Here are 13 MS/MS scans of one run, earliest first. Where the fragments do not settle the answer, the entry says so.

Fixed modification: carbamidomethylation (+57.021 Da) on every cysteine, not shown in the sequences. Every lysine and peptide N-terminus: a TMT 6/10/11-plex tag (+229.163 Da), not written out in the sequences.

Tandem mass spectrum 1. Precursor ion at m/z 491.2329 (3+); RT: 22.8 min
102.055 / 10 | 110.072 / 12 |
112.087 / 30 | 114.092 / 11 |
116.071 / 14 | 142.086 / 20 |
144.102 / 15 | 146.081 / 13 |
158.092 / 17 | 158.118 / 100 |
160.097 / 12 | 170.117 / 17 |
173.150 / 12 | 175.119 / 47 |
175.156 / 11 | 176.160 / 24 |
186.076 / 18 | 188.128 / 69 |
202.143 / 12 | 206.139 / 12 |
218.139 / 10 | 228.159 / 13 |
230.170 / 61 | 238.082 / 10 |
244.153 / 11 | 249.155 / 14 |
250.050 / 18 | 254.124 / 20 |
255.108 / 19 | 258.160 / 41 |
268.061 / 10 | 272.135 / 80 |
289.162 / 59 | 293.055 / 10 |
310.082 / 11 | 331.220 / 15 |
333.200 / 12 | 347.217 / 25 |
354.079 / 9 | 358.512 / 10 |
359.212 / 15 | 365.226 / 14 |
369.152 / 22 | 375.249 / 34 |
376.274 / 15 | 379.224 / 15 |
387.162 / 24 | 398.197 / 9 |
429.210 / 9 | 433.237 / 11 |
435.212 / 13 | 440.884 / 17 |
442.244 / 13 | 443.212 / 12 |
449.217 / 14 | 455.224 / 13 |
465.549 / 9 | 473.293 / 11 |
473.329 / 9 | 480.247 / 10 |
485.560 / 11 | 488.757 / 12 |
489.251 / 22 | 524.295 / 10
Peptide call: ERLELCDNR plus a calcium ion in place of two protons (+37.947 Da), site not determined (confidence 90%)
Fragment ions:
imm E 102.055
imm R-NH3 112.087
y_1-NH3 158.092
y_1 175.119
intact tag 230.170
b_2-H2O²⁺ 249.155
b_2²⁺ 258.160
y_2-NH3 272.135
y_2 289.162
a_1 331.220
b_1 359.212
y_3-NH3 387.162
b_4²⁺ 398.197
parent-NH3³⁺ 485.560

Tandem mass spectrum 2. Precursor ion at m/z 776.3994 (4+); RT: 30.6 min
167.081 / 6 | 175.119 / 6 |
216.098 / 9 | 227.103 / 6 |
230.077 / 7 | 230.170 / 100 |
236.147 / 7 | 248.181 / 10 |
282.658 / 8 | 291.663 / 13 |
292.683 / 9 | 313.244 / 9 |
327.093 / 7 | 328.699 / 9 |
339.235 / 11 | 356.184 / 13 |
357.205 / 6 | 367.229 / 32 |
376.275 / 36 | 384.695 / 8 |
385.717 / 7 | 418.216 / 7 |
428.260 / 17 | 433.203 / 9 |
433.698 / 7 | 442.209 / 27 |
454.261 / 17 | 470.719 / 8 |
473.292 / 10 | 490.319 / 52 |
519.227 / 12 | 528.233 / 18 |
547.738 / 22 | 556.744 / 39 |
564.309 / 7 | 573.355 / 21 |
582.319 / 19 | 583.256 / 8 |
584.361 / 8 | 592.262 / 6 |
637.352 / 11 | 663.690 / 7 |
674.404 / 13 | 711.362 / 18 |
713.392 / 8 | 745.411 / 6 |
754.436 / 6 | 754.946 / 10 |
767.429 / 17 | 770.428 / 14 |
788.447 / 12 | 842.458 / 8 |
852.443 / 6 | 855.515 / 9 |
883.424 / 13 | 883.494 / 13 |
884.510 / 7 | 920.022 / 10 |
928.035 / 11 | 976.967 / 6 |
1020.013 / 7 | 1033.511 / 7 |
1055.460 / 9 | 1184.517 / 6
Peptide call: HSQEGN(+0.98)GDGAPEKEGLLANTM(+15.99)NK picked at isotope +1 (confidence 85%)
Modified residues: deamidation on N6 and oxidation on M21
Molecular formula: C121[13C]12H216N33[15N]3O46S
Share of listed intensity explained: 74%
Bond coverage: 16 of 22
Residues the ladder does not order: P11-G15, L17-A18, N19-T20
Fragment ions:
internal SQ 216.098
internal PE 227.103
internal GN(+0.98)G 230.077
intact tag 230.170
b_3-H2O²⁺ 282.658
b_3²⁺ 291.663
a_1 339.235
b_4²⁺ 356.184
b_1 367.229
y_1 376.275
b_5²⁺ 384.695
y_5-NH3²⁺ 418.216
b_6-H2O²⁺ 433.203
b_6-NH3²⁺ 433.698
b_6²⁺ 442.209
b_2 454.261
b_7²⁺ 470.719
y_2-NH3 473.292
y_2 490.319
b_8-H2O²⁺ 519.227
b_8²⁺ 528.233
b_9-H2O²⁺ 547.738
b_9²⁺ 556.744
b_3-H2O 564.309
y_3-CH4SO 573.355
b_3 582.319
b_10-H2O²⁺ 583.256
internal PEK 584.361
b_10²⁺ 592.262
y_3 637.352
y_4-CH4SO 674.404
b_4 711.362
internal PEKEG 770.428
y_5-CH4SO 788.447
y_5 852.443
b_15²⁺ 976.967
b_16²⁺ 1033.511
b_8 1055.460

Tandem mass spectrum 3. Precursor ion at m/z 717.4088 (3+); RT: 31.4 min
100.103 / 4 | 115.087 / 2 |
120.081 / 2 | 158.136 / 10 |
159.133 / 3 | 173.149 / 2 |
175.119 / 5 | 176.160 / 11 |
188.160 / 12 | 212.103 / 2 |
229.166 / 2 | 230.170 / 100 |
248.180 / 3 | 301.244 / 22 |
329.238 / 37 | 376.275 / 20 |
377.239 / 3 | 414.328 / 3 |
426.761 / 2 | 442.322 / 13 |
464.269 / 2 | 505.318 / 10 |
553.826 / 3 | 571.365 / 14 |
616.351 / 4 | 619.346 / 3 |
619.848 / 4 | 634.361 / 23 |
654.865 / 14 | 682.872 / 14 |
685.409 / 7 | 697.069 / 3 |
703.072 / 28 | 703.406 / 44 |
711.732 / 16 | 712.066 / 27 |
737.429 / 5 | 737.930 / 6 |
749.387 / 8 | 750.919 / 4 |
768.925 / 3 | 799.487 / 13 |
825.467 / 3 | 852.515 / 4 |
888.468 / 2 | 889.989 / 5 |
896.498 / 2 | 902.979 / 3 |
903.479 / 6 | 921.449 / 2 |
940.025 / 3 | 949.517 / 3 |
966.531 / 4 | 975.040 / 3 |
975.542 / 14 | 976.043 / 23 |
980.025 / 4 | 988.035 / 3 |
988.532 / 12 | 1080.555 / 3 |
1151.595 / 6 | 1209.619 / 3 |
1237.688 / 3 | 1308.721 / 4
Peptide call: VIEN(+0.98)RAMKDEEK (confidence 85%)
Modified residues: deamidation on N4
Molecular formula: C84[13C]12H163N20[15N]3O29S
Precursor error: +1.1 ppm
Share of listed intensity explained: 54%
Bond coverage: 10 of 11
Residues the ladder does not order: N4-R5
Fragment ions:
intact tag 230.170
a_1 301.244
b_1 329.238
y_1 376.275
a_2 414.328
b_2 442.322
y_2 505.318
y_5²⁺ 553.826
b_3 571.365
y_3-H2O 616.351
y_6²⁺ 619.346
y_6²⁺+i 619.848
y_3 634.361
y_7²⁺ 654.865
parent-NH3³⁺ 711.732
parent-NH3³⁺+i 712.066
y_4 749.387
b_5-NH3 825.467
b_6-NH3 896.498
y_11-NH3²⁺ 902.979
y_11-NH3²⁺+i 903.479
y_6 1237.688
y_7 1308.721

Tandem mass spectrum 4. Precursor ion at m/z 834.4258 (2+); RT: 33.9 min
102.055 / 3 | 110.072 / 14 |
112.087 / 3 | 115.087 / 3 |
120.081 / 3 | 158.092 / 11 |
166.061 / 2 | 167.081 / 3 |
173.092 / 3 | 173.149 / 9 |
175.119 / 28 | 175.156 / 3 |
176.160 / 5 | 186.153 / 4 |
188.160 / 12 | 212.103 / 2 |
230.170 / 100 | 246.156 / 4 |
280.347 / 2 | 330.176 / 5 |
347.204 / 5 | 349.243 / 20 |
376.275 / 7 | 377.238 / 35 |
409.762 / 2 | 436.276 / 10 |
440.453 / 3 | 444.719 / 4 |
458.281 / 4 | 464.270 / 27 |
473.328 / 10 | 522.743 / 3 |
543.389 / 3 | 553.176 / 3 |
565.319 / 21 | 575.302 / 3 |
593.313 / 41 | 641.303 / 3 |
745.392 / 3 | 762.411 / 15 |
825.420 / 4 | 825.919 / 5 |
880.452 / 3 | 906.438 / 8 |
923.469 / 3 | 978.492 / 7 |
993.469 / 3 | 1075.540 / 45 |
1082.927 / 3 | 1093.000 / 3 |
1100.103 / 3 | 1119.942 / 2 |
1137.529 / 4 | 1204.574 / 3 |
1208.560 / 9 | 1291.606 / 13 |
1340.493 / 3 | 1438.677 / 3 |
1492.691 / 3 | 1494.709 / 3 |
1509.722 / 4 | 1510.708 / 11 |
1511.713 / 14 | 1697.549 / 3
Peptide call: FSEPSESSGAITAR (confidence 99%)
Modified residues: only the fixed ones
Molecular formula: C68[13C]4H115N18[15N]O26
Precursor error: +0.3 ppm
Share of listed intensity explained: 73%
Bond coverage: 11 of 13
Residues the ladder does not order: S5-E6, S8-G9
Fragment ions:
imm E 102.055
imm R-NH3 112.087
imm F 120.081
y_1-NH3 158.092
internal TA 173.092
y_1 175.119
intact tag 230.170
y_2 246.156
y_3-NH3 330.176
y_3 347.204
a_1 349.243
b_1 377.238
a_2 436.276
b_2 464.270
a_3 565.319
b_3-H2O 575.302
b_3 593.313
y_8-NH3 745.392
y_8 762.411
parent-H2O²⁺ 825.420
parent-NH3²⁺ 825.919
b_6 906.438
y_10 978.492
b_7 993.469
y_11 1075.540
b_9 1137.529
y_12 1204.574
b_10 1208.560
y_13 1291.606

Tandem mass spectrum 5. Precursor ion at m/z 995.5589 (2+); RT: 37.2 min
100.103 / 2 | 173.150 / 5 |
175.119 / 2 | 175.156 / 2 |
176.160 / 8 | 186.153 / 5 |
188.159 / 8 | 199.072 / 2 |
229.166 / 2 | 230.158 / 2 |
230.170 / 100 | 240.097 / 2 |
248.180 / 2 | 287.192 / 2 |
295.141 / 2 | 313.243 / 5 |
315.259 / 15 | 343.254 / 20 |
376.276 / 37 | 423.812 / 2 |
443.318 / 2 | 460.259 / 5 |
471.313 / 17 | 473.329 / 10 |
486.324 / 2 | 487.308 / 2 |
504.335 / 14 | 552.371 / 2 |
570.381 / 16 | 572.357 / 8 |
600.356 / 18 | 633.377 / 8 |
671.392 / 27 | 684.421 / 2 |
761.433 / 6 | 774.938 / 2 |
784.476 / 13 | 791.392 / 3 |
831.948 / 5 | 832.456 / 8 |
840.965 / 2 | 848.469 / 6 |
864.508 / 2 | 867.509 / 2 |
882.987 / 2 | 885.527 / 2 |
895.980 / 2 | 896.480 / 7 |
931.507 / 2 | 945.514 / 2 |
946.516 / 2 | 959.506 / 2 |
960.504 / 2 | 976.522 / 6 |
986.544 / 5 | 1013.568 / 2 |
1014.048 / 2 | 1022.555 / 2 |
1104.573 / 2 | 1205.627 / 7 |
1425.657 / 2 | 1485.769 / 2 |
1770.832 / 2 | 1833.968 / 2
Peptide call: IQEALTQQSQEQK picked at isotope +1 (confidence 99%)
Modified residues: only the fixed ones
Molecular formula: C79[13C]8H147N21[15N]2O29
Share of listed intensity explained: 71%
Bond coverage: 12 of 12
Residues the ladder does not order: none
Fragment ions:
intact tag 230.170
a_1 315.259
b_1 343.254
y_1 376.276
a_2 443.318
b_2 471.313
y_2-H2O 486.324
y_2-NH3 487.308
y_2 504.335
a_3 572.357
b_3 600.356
y_3 633.377
b_4 671.392
y_4 761.433
b_5 784.476
y_5 848.469
b_6-H2O 867.509
b_6 885.527
y_6-NH3 959.506
y_6-NH3+i 960.504
y_6 976.522
parent-NH3²⁺ 986.544
b_7 1013.568
y_7 1104.573
y_8 1205.627
b_11 1485.769

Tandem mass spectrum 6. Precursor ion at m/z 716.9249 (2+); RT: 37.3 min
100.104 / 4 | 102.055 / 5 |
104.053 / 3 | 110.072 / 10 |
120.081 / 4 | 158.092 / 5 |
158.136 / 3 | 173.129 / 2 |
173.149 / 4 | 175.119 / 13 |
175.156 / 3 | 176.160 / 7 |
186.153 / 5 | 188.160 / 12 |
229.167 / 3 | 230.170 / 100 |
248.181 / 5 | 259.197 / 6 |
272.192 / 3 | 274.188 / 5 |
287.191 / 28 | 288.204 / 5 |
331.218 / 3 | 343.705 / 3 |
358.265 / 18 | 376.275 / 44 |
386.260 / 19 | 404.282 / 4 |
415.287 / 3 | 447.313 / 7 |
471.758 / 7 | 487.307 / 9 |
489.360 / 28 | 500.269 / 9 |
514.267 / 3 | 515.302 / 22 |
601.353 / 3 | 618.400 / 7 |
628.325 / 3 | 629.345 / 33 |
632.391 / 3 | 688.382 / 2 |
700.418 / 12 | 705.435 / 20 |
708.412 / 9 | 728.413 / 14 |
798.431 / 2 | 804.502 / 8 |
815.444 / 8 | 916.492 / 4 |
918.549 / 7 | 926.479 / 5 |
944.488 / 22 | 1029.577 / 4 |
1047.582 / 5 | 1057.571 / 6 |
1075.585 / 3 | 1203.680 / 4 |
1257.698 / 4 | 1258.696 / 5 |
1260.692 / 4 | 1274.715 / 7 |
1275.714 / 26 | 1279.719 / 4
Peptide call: GVENVSELK (confidence 99%)
Modified residues: only the fixed ones
Molecular formula: C57[13C]8H111N13[15N]2O20
Precursor error: +0.9 ppm
Share of listed intensity explained: 69%
Bond coverage: 8 of 8
Residues the ladder does not order: none
Fragment ions:
imm E 102.055
intact tag 230.170
a_1 259.197
b_1 287.191
a_2 358.265
y_1 376.275
b_2 386.260
a_3 487.307
y_2 489.360
b_3 515.302
a_4 601.353
y_3 618.400
b_4 629.345
a_5 700.418
y_4 705.435
parent-NH3²⁺ 708.412
b_5 728.413
y_5 804.502
b_6 815.444
a_7 916.492
y_6 918.549
b_7-H2O 926.479
b_7 944.488
y_7-H2O 1029.577
y_7 1047.582
b_8 1057.571

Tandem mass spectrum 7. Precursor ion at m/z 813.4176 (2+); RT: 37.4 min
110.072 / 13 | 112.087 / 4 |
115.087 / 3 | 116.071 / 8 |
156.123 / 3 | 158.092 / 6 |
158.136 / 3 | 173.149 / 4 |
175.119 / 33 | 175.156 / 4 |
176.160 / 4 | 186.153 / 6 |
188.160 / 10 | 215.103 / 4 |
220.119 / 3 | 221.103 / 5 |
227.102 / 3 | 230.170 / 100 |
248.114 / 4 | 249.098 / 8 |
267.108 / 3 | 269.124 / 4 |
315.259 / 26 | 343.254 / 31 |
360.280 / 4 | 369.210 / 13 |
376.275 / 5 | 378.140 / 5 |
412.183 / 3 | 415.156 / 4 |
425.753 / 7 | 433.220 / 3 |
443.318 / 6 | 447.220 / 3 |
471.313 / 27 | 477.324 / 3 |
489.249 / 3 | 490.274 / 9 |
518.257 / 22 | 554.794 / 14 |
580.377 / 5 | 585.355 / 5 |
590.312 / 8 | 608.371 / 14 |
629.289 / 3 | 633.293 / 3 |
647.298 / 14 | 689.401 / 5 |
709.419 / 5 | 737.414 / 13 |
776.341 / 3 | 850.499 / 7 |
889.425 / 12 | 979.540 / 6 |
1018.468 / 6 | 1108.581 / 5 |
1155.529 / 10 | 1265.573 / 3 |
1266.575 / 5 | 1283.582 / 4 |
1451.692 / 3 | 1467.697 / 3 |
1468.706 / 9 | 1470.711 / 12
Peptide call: IQHELEEAE(+14.02)ER (confidence 30%); else LQHELEEAE(+14.02)ER (confidence 30%); else IQHELEEAEE(+14.02)R (confidence 30%)
Fragment ions for the leading candidate:
imm H 110.072
imm R-NH3 112.087
y_1-NH3 158.092
y_1 175.119
internal AE(+14.02) 215.103
intact tag 230.170
internal HE-H2O 249.098
internal HE 267.108
a_1 315.259
b_1 343.254
b_5²⁺ 425.753
a_2 443.318
y_3 447.220
b_2 471.313
b_6²⁺ 490.274
y_4 518.257
b_7²⁺ 554.794
a_3 580.377
b_8²⁺ 590.312
b_3 608.371
y_5-H2O 629.289
y_10-H2O²⁺ 633.293
y_5 647.298
a_4 709.419
b_4 737.414
y_6 776.341
b_5 850.499
y_7 889.425
b_6 979.540
y_8 1018.468
b_7 1108.581
y_9 1155.529
y_10-H2O 1265.573
y_10 1283.582

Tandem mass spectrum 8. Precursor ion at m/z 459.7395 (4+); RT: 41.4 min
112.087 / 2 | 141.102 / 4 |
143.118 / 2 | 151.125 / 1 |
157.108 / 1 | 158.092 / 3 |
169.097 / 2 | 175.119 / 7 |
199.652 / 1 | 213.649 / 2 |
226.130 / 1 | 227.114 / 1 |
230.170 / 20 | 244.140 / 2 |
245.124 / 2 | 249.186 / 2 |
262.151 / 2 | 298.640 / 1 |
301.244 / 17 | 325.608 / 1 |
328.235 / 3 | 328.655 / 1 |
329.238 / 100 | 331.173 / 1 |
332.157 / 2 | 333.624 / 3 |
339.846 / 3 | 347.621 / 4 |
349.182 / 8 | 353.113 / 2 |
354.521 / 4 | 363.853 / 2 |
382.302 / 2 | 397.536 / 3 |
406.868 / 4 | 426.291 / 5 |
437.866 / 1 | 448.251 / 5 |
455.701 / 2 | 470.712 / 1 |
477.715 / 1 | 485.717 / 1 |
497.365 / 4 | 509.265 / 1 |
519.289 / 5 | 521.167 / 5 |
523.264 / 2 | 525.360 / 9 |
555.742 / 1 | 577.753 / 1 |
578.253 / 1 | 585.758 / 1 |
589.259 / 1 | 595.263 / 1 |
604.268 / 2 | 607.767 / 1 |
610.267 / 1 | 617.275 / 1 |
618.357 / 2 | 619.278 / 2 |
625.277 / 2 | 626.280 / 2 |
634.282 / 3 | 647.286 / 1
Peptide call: VPVPAETQEVAVSSR with a calcium ion in place of two protons (+37.947 Da); the site is not settled (confidence 90%)
Fragment ions:
imm R-NH3 112.087
internal PA-CO 141.102
y_1-H2O 157.108
y_1-NH3 158.092
internal PA 169.097
y_1 175.119
intact tag 230.170
y_2-H2O 244.140
y_2-NH3 245.124
y_2 262.151
a_1 301.244
b_1 329.238
y_3-H2O 331.173
y_3-NH3 332.157
y_3 349.182
b_2 426.291
y_4 448.251
a_3 497.365
y_5 519.289
b_3 525.360
y_11²⁺ 607.767
y_6 618.357
y_12-H2O²⁺ 647.286

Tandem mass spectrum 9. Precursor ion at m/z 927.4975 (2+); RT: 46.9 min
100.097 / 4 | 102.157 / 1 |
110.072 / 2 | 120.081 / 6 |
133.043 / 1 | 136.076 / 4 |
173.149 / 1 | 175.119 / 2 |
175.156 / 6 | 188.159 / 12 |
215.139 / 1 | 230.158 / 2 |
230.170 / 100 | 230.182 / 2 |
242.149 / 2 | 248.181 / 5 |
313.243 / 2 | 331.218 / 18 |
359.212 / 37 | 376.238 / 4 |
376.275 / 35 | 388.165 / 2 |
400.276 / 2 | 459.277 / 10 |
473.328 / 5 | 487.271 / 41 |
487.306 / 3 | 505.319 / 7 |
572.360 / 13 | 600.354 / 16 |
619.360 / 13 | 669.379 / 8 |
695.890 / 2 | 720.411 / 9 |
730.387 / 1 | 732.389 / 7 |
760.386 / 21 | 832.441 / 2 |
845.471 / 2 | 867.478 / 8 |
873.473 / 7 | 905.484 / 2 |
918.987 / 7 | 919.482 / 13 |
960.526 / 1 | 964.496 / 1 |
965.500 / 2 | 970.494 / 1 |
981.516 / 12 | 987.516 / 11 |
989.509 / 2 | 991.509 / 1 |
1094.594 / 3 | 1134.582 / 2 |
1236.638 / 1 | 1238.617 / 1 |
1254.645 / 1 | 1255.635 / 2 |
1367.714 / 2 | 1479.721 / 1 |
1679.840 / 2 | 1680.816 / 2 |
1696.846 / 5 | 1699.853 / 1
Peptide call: EQLCINFTNEK (confidence 99%)
Modified residues: only the fixed ones
Molecular formula: C75[13C]8H134N18[15N]2O25S
Precursor error: +2.5 ppm
Share of listed intensity explained: 82%
Bond coverage: 10 of 10
Residues the ladder does not order: none
Fragment ions:
imm F 120.081
imm C(cam) 133.043
intact tag 230.170
internal QL 242.149
a_1 331.218
b_1 359.212
y_1 376.275
internal CIN 388.165
a_2 459.277
b_2 487.271
y_2-H2O 487.306
y_2 505.319
a_3 572.360
b_3 600.354
y_3 619.360
y_4 720.411
a_4 732.389
b_4 760.386
a_5 845.471
y_5 867.478
b_5 873.473
parent-NH3²⁺ 918.987
parent-NH3²⁺+i 919.482
y_6-NH3 964.496
b_6-NH3 970.494
y_6 981.516
b_6 987.516
y_7 1094.594
b_7 1134.582
y_8-H2O 1236.638
y_8 1254.645
y_9 1367.714

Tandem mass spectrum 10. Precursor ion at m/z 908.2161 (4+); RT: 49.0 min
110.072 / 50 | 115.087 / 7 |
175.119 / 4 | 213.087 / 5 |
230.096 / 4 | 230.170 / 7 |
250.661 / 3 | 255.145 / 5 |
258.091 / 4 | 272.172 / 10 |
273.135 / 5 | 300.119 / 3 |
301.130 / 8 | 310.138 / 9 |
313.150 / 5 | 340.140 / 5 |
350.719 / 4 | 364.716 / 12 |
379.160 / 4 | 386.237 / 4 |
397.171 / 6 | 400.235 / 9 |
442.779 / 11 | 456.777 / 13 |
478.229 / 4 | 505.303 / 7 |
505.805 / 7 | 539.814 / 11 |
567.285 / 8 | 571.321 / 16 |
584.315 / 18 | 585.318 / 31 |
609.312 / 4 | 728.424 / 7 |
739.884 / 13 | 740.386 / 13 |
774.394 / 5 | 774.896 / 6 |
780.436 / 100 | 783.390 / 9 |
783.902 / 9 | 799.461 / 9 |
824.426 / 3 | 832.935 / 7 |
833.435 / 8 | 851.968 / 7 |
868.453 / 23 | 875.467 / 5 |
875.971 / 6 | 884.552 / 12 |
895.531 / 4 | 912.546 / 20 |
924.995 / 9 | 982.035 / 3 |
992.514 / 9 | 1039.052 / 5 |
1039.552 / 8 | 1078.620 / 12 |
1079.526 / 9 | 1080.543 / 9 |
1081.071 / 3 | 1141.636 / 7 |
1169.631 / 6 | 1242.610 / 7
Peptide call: NRVEALPCPPDSVALLDTAHYSPDPVPTNPR picked at isotope +2 (confidence 99%)
Modified residues: only the fixed ones
Molecular formula: C156[13C]4H252N43[15N]O50S
Share of listed intensity explained: 78%
Bond coverage: 17 of 30
Residues the ladder does not order: N1-R2, V3-E4, P9-D11, S12-V13, L16-D17, T18-H20, Y21-S22, P23-D24, P25-V26, P27-N29
Fragment ions:
imm H 110.072
y_1 175.119
internal PD 213.087
internal PC-CO 230.096
intact tag 230.170
b_2²⁺ 250.661
y_2-NH3 255.145
internal PC 258.091
y_2 272.172
internal HY-CO 273.135
internal PDS 300.119
internal HY 301.130
internal PPD 310.138
internal PTN 313.150
b_4²⁺ 364.716
internal PPDS 397.171
b_5²⁺ 400.235
b_6²⁺ 456.777
b_7²⁺ 505.303
b_7²⁺+i 505.805
y_5-NH3 567.285
y_5 584.315
b_8²⁺ 585.318
b_4 728.424
b_11²⁺ 739.884
b_11²⁺+i 740.386
b_12-H2O²⁺ 774.394
b_12-H2O²⁺+i 774.896
y_7 780.436
b_5 799.461
b_13-NH3²⁺ 824.426
b_13²⁺ 832.935
b_13²⁺+i 833.435
b_14²⁺ 868.453
a_6 884.552
b_6 912.546
b_15²⁺ 924.995
y_9 992.514
b_17²⁺ 1039.052
b_17²⁺+i 1039.552
b_18-NH3²⁺ 1081.071
a_8 1141.636
b_8 1169.631
y_11 1242.610

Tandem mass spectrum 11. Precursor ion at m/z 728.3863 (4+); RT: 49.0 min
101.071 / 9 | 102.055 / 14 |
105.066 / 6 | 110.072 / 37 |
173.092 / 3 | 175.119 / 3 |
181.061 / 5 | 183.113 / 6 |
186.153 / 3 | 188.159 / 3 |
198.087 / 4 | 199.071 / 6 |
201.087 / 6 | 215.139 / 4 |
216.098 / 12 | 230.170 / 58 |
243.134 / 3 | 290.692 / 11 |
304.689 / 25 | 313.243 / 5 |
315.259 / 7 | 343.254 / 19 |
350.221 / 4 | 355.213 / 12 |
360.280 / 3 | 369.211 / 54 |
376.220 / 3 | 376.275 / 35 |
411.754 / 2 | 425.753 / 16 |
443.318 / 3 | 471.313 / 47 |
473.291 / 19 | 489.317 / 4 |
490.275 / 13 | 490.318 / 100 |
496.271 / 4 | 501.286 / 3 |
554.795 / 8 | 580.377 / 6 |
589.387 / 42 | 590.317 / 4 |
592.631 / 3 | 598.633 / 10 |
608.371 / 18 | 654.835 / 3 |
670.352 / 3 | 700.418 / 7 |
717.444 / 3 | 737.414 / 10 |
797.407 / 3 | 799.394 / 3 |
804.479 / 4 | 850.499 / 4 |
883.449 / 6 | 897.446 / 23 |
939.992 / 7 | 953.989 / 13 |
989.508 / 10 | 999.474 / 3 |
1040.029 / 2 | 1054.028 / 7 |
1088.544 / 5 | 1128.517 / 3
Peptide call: no peptide assigned

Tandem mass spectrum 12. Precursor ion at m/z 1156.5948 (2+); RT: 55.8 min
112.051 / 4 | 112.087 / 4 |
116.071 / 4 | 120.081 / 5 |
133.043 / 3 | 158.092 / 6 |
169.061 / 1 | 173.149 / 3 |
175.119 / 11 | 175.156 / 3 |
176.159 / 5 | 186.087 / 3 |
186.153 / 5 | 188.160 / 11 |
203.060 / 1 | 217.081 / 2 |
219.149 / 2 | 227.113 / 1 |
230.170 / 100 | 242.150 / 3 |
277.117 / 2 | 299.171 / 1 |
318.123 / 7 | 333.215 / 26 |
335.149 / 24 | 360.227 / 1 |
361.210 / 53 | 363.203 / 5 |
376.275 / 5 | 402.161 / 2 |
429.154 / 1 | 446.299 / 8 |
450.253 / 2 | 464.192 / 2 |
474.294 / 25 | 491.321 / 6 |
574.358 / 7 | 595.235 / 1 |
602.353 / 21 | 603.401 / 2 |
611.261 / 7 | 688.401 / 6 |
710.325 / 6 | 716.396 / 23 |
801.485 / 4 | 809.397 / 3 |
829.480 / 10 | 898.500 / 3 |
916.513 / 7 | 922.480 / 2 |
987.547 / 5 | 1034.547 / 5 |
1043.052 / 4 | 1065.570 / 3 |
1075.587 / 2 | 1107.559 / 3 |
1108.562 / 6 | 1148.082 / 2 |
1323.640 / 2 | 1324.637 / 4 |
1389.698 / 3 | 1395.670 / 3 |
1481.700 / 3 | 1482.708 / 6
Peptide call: MLQNLSASEGQLVVFECR picked at isotope +2 (confidence 99%)
Modified residues: only the fixed ones
Molecular formula: C96[13C]4H165N26[15N]O31S2
Share of listed intensity explained: 83%
Bond coverage: 15 of 17
Residues the ladder does not order: S8-E9, G10-Q11
Fragment ions:
imm R-NH3 112.087
imm F 120.081
imm C(cam) 133.043
y_1-NH3 158.092
y_1 175.119
internal GQ 186.087
internal SE 217.081
intact tag 230.170
internal LQ 242.150
internal FE 277.117
internal GQL 299.171
y_2-NH3 318.123
a_1 333.215
y_2 335.149
b_1 361.210
internal SEGQ 402.161
a_2 446.299
y_3 464.192
b_2 474.294
a_3 574.358
b_3 602.353
y_4 611.261
a_4 688.401
y_5 710.325
b_4 716.396
a_5 801.485
y_6 809.397
b_5 829.480
b_6-H2O 898.500
b_6 916.513
y_7 922.480
b_7 987.547
y_9 1107.559
y_9+i 1108.562
y_11 1323.640
y_11+i 1324.637
y_13 1481.700
y_13+i 1482.708

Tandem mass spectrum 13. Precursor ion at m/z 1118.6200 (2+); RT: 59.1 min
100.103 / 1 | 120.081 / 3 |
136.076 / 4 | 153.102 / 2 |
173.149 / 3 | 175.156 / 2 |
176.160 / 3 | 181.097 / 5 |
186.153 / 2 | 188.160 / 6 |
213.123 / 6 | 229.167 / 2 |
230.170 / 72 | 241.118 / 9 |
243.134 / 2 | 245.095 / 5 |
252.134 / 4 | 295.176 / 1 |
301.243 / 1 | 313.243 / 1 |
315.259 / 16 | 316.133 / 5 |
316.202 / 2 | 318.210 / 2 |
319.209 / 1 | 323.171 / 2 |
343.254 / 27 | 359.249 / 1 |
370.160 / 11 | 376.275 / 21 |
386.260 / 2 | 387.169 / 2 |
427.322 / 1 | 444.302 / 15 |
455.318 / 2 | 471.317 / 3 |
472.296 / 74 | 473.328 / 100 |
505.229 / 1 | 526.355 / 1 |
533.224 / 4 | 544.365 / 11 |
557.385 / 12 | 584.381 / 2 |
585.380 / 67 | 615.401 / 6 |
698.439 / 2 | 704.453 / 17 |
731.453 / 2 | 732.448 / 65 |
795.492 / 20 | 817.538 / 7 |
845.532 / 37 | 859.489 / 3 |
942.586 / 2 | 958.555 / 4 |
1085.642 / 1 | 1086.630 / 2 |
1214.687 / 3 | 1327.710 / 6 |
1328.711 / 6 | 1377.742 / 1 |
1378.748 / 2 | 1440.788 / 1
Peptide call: LELFLPE(+14.02)EYPM(+15.99)AAPK (confidence 80%); else LELFLPE(+14.02)EYP(+15.99)MAAPK (confidence 5%)
Fragment ions for the leading candidate:
imm F 120.081
imm Y 136.076
internal PE(+14.02)-CO 213.123
intact tag 230.170
internal PE(+14.02) 241.118
internal EL 243.134
internal PM(+15.99) 245.095
a_1 315.259
internal PM(+15.99)A 316.133
b_1 343.254
y_1-NH3 359.249
internal PE(+14.02)E 370.160
y_1 376.275
internal PM(+15.99)AA 387.169
a_2 444.302
y_2-H2O 455.318
b_2 472.296
y_2 473.328
y_3-H2O 526.355
internal PE(+14.02)EY 533.224
y_3 544.365
a_3 557.385
b_3 585.380
y_4 615.401
y_5-CH4SO 698.439
a_4 704.453
b_4 732.448
y_6-CH4SO 795.492
a_5 817.538
b_5 845.532
y_6 859.489
b_6 942.586
y_7-CH4SO 958.555
b_7 1085.642
b_8 1214.687
y_10-CH4SO 1327.710
y_10-CH4SO+i 1328.711
b_9 1377.742
b_9+i 1378.748
y_11-CH4SO 1440.788

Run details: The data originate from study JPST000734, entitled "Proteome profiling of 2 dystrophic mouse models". Sample from Mus musculus. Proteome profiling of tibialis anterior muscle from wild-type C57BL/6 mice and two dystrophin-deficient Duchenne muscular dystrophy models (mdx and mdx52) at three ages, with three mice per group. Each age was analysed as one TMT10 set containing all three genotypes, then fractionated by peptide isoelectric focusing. Conditions of this sample: strain: C57BL/6 background; material: tibialis anterior muscle; health: mixed: healthy and Duchenne muscular dystrophy models; multiplexed genotypes: wild type, mdx, mdx52 (3 mice each); fraction: IEF fraction 50. Protease for the digest: trypsin. The instrument in this experiment was Q Exactive; ions were fragmented by HCD.